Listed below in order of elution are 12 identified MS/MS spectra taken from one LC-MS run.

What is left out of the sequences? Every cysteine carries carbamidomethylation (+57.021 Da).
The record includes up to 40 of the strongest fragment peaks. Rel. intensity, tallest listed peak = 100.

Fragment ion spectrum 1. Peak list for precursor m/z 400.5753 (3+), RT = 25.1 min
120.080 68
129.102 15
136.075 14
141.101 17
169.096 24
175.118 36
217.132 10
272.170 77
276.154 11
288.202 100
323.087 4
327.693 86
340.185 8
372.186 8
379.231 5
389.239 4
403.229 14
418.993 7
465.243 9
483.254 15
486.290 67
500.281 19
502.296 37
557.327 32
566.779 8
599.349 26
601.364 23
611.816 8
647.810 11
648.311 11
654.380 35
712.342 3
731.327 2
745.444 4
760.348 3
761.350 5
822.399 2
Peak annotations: 175.118 y1, 288.202 y2, 403.229 y3, 502.296 y4, 601.364 y5, 500.281 b5, 599.349 b6, 483.254 b5-NH3, 372.186 int. VGTN
Sequences that fit:
  KVGTNVVVDLR (99%)
PTMs: none
Precursor mass error: +0.6 ppm
Species: Mycolicibacterium smegmatis

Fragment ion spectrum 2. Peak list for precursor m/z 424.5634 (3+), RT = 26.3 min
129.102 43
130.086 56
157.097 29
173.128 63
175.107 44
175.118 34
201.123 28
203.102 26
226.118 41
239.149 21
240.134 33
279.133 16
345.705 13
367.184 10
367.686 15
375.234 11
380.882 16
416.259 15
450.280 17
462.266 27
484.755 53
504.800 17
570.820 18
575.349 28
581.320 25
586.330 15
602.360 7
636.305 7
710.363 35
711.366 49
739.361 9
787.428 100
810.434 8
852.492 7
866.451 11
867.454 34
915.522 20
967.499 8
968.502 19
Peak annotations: 175.118 y1, 375.234 y3, 462.266 y4, 575.349 y5, 787.428 y7, 915.522 y8, 570.820 y10(2+), 380.882 y10(3+)
Sequences that fit:
  MPQKPDLSSLR (99%)
PTMs: none
Precursor mass error: -1.6 ppm

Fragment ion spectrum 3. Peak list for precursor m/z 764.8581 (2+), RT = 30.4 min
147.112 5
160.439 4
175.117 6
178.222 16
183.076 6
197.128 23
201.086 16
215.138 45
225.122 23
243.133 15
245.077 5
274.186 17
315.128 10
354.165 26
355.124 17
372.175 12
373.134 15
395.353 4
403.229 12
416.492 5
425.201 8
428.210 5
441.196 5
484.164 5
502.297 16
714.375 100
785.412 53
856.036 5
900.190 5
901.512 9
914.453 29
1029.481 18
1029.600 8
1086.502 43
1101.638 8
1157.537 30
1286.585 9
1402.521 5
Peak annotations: 175.117 y1, 274.186 y2, 403.229 y3, 502.297 y4, 714.375 y6, 785.412 y7, 914.453 y8, 1029.481 y9, 1086.502 y10, 1157.537 y11, 1286.585 y12, 243.133 b2, 372.175 b3, 225.122 b2-H2O, 354.165 b3-H2O, 425.201 b4-H2O, 215.138 a2, 183.076 int. EA-H2O, 201.086 int. EA, 245.077 int. DE, 373.134 int. EAGD, 441.196 int. PDVE
Sequences that fit:
  EIEAGDEAPDVEVR (99%)
PTMs: none
Precursor mass error: -2.4 ppm
Species: Mycolicibacterium smegmatis

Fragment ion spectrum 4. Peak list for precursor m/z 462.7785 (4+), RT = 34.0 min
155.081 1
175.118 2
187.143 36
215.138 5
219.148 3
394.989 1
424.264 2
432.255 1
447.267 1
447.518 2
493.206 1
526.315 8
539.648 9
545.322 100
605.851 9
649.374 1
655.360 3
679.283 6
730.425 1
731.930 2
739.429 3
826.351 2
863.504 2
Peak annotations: 175.118 y1, 605.851 y11(2+), 526.315 y14(3+), 394.989 y14(4+), 545.322 y15(3+), 215.138 b2, 863.504 b9, 432.255 b9(2+), 655.360 y5-NH3, 731.930 y13-NH3(2+), 187.143 a2, 155.081 int. GP, 424.264 int. GPLR
Sequences that fit:
  TIGPLRPGALTVNLNRR (90%)
PTMs: none
Precursor mass error: -0.2 ppm
Species: Mycolicibacterium smegmatis

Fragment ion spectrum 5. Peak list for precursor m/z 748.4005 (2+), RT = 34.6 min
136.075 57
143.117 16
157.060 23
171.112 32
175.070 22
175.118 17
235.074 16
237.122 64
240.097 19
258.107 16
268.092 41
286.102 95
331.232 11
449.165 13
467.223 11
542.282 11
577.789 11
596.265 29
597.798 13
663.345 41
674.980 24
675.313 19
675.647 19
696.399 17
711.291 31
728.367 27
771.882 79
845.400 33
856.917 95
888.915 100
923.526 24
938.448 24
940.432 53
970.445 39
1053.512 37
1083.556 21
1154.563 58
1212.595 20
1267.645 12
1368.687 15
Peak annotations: 331.232 y3, 696.399 y6, 923.526 y9, 1083.556 y10, 542.282 y10(2+), 1212.595 y11, 663.345 y12(2+), 171.112 b2, 597.798 y11-H2O(2+), 143.117 a2
Sequences that fit:
  AVLECAGVHDILAK (90%)
PTMs: only the fixed ones
Precursor mass error: -0.0 ppm
Species: Mycolicibacterium smegmatis

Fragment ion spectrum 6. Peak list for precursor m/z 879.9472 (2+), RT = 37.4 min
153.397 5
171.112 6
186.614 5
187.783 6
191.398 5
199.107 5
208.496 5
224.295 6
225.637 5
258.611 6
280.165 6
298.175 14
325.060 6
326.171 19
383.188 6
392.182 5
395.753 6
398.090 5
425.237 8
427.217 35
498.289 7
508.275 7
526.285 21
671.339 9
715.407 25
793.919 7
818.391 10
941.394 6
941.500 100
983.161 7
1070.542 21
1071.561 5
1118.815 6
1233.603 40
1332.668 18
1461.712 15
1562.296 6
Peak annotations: 715.407 y7, 941.500 y9, 1070.542 y10, 1233.603 y11, 1332.668 y12, 1461.712 y13, 199.107 b2, 298.175 b3, 427.217 b4, 526.285 b5, 818.391 b7, 280.165 b3-H2O, 508.275 b5-H2O, 671.339 b6-H2O, 171.112 a2, 498.289 a5, 326.171 int. PVE, 392.182 int. EVY, 425.237 int. PVEV
Sequences that fit:
  TPVEVYEPEPGSVTVR (90%)
PTMs: none
Precursor mass error: -2.1 ppm

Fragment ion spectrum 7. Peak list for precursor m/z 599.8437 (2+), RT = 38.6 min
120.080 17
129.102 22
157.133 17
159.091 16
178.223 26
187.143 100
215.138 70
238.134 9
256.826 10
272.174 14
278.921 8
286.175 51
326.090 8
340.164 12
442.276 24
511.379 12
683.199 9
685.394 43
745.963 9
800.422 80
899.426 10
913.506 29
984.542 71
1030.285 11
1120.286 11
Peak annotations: 442.276 y4, 685.394 y7, 800.422 y8, 913.506 y9, 984.542 y10, 215.138 b2, 286.175 b3, 187.143 a2
Sequences that fit:
  TLAIDSGVGPIR (90%)
PTMs: none
Precursor mass error: +0.9 ppm
Species: Mycolicibacterium smegmatis

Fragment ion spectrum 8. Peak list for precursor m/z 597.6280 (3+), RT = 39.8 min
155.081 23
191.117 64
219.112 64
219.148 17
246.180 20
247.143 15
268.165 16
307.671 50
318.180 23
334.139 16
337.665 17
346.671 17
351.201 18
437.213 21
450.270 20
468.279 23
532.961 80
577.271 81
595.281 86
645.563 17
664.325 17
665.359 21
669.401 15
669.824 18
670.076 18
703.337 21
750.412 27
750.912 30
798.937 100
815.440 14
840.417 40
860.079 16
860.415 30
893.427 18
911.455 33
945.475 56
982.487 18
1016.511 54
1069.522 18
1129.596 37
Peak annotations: 840.417 y8, 911.455 y9, 982.487 y10, 1069.522 y11, 860.415 y17(2+), 219.112 b2, 318.180 b3, 191.117 a2, 334.139 int. FAD
Sequences that fit:
  AFVFADASAAGEVDHVGK (90%)
PTMs: none
Precursor mass error: -0.7 ppm
Species: Mycolicibacterium smegmatis
Probably mixed in: EHAVASPVPGLTVIAGGKYTTYR/4 at m/z 597.57, with 437.213 b4, 595.281 b6, 703.337 y5, 945.475 b10, 1016.511 y9, 1129.596 y10

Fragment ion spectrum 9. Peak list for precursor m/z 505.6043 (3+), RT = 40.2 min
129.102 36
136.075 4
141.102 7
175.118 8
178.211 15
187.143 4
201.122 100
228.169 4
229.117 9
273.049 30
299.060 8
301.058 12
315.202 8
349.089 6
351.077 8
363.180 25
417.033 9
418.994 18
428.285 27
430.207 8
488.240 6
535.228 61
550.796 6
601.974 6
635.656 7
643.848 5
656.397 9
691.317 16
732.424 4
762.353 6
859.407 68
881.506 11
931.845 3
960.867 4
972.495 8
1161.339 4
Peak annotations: 175.118 y1, 363.180 y3, 535.228 y5, 691.317 y7, 762.353 y8, 859.407 y9, 430.207 y9(2+), 972.495 y10, 550.796 y11(2+), 643.848 y13(2+), 229.117 b2, 656.397 b6, 881.506 b9, 201.122 a2, 228.169 int. VK, 315.202 int. SVK, 428.285 int. ISVK
Sequences that fit:
  DISVKIPAGVGDGMR (99%)
PTMs: none
Precursor mass error: -0.8 ppm
Species: Mycolicibacterium smegmatis

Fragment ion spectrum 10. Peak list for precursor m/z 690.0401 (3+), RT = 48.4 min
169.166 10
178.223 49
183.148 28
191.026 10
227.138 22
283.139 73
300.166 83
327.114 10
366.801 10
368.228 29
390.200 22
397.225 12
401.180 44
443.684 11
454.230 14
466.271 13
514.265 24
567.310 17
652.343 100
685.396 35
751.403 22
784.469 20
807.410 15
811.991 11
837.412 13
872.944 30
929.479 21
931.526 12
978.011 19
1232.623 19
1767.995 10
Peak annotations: 685.396 y6, 784.469 y7, 931.526 y8, 466.271 y8(2+), 1232.623 y11, 751.403 y14(2+), 872.944 y16(2+), 929.479 y17(2+), 978.011 y18(2+), 652.343 y18(3+), 567.310 b5, 183.148 a2, 454.230 int. PIDQ
Sequences that fit:
  IPIDQLGVGDEFVVRPGEK (90%)
PTMs: none
Precursor mass error: -0.8 ppm
Species: Mycolicibacterium smegmatis

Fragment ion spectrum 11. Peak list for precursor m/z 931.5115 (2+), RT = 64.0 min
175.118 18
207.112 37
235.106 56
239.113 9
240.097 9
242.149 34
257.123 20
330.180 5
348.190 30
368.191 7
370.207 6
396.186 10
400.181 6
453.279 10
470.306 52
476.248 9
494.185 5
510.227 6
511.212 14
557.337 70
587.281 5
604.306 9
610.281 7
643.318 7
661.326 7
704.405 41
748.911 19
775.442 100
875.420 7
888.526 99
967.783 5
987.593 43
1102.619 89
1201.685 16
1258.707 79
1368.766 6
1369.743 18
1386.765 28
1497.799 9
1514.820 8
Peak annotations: 175.118 y1, 470.306 y4, 557.337 y5, 704.405 y6, 775.442 y7, 888.526 y8, 987.593 y9, 1102.619 y10, 1201.685 y11, 1258.707 y12, 1386.765 y13, 1514.820 y14, 235.106 b2, 348.190 b3, 476.248 b4, 604.306 b5, 661.326 b6, 875.420 b8, 453.279 y4-NH3, 1368.766 y13-H2O, 1369.743 y13-NH3, 1497.799 y14-NH3, 748.911 y14-H2O(2+), 330.180 b3-H2O, 587.281 b5-NH3, 643.318 b6-H2O, 207.112 a2, 242.149 int. IQ, 257.123 int. QQ, 370.207 int. IQQ, 400.181 int. QGVD
Sequences that fit:
  SFIQQGVDVIAFSPVVR (99%)
PTMs: none
Precursor mass error: -0.7 ppm

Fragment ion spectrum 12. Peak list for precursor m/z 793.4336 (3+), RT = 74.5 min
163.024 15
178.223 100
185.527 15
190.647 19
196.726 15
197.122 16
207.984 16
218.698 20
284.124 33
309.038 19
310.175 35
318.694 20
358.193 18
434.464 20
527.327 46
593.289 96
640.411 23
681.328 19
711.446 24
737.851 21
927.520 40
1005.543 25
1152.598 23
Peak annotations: 527.327 y5, 640.411 y6, 711.446 y7, 927.520 y9, 1005.543 b9
Sequences that fit:
  RPALFVASYFGELTDALPALAR (90%)
PTMs: none
Precursor mass error: -0.2 ppm
Species: Mycolicibacterium smegmatis

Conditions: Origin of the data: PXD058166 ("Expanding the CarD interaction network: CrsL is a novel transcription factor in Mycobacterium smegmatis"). The sample was sourced from Mycolicibacterium smegmatis. Anti-FLAG M2 resin immunoprecipitation from lysates, elution with 3x FLAG peptide, tryptic digestion; nanoLC on Acclaim PepMap100 50 cm column coupled to Orbitrap Fusion Lumos, label-free. Recorded for this sample: material: cells; genotype: ApeB-FLAG; treatment: anhydrotetracycline induction; dose: 10 ng/mL anhydrotetracycline; time: stationary phase (24 h); medium: Middlebrook 7H9 with 0.2% glycerol and 0.05% Tween 80; extract: anti-FLAG immunoprecipitation eluate. The proteins were cleaved with trypsin. Which instrument and fragmentation? Orbitrap Fusion Lumos and HCD.